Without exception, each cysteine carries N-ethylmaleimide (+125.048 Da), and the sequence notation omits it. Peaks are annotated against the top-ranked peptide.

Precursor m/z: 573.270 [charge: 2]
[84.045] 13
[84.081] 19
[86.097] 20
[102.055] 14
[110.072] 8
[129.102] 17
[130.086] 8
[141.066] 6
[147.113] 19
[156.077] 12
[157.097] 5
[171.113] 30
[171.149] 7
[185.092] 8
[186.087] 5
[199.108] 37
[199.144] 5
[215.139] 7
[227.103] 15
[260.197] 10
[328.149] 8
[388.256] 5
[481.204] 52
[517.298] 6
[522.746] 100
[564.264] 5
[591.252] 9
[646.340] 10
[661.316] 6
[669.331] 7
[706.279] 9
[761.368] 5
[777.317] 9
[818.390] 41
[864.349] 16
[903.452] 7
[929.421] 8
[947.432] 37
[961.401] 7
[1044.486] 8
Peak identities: y1 +K at 147.113, y2 +L at 260.197, y3 +Q at 388.256, y4 +E at 517.298, y5 +E at 646.340, y6 +D at 761.368, y7 +G at 818.390, y8 +E at 947.432, y9 +P at 1044.486, y9(2+) at 522.746, b2 +TP at 199.108, b3 +E at 328.149, y1-18 at 129.102, y1-17 at 130.086, y8-18 at 929.421, a2 at 171.113, p-18(2+) at 564.264, internal PE at 227.103, imm E-18 at 84.045, imm K-17 at 84.081, imm L/I at 86.097, imm E at 102.055
Plausible peptides:
1) TPEGDEEQLK: 0.99
Molecular formula: C47H76N12O21
Monoisotopic mass: 1144.5248 Da
Backbone bonds with an ion: 9 of 9
From protein: Cathepsin L-like (cpl-1, O45734)
Species: Caenorhabditis elegans
Precursor neutral mass: 1144.525 Da
Cleavage: one end was not made by the enzyme

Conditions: Sample source (organism): Caenorhabditis elegans. Sample conditions: material: whole worms; genotype: wild type; time: day 5 of adulthood; extract: diGly (K-ε-GG) peptide enrichment; treatment: vector RNAi (control). Proteins were subjected to digestion with trypsin. Tandem mass spectra were obtained on Q Exactive HF by means of HCD fragmentation.